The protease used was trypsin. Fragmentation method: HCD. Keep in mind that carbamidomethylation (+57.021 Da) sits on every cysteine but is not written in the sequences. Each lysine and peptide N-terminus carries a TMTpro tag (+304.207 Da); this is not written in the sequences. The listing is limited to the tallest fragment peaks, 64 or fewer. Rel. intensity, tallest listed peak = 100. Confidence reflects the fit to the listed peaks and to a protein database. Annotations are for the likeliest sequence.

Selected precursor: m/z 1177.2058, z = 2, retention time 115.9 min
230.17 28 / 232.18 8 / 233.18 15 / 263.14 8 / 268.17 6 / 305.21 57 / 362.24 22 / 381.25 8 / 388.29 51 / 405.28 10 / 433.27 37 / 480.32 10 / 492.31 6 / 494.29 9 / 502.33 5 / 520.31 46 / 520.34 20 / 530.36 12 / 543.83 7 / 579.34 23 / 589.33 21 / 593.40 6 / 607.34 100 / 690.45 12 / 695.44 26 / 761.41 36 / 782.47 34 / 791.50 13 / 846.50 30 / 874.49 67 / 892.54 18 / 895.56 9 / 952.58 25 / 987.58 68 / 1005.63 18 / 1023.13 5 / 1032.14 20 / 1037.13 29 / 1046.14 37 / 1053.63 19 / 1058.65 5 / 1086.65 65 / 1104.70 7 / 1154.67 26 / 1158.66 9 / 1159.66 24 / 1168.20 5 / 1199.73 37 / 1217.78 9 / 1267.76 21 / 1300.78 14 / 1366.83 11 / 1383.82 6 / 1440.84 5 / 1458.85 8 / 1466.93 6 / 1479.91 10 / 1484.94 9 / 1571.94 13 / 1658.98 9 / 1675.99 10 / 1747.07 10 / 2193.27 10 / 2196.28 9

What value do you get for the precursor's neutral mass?
Multiplying (m/z − 1.00728) by 2 gives a neutral mass of 2352.397 Da.

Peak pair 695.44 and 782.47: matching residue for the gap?
Between the peaks lies a gap of 87.03, matching serine (S), for which the residue mass is 87.03.

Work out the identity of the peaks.
263.14 y2+, 695.44 y3+, 782.47 y4+, 895.56 y5+, 952.58 y6+, 1053.63 y7+, 1154.67 y8+, 1267.76 y9+, 1366.83 y10+, 1479.91 y11+, 1747.07 y14+, 362.24 b1+, 433.27 b2+, 520.31 b3+, 607.34 b4+, 761.41 b6+, 874.49 b7+, 987.58 b8+, 1086.65 b9+, 1199.73 b10+, 1300.78 b11+, 1458.85 b13+, 1571.94 b14+, 1658.98 b15+, 1046.14 b16++, 589.33 b4-H2O+, 1383.82 b12-H2O+, 1440.84 b13-H2O+, 1037.13 b16-H2O++, 405.28 a2+, 492.31 a3+, 579.34 a4+, 846.50 a7+, 1058.65 a9+, 1168.20 prec-H2O++, 268.17 internal-PGI, 381.25 internal-PGIL, 480.32 internal-PGILV, 502.33 internal-SK-H2O, 520.34 internal-SK, 530.36 internal-KP, 593.40 internal-PGILVL, 690.45 internal-GLSK, 305.21 tag ion

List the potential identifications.
GASSPGILVLTTGLSKPF
Conf.: 99%

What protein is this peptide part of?
Rho guanine nucleotide exchange factor 7 (ARHGEF7, Q14155, Homo sapiens), residues 390 to 407.

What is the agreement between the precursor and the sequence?
The theoretical value, m/z 1177.2030, yields a relative error of +2.4 ppm.

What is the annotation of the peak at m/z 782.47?
Peak m/z 782.47 -> y4+: the last 4 residues (SKPF), charge 1+.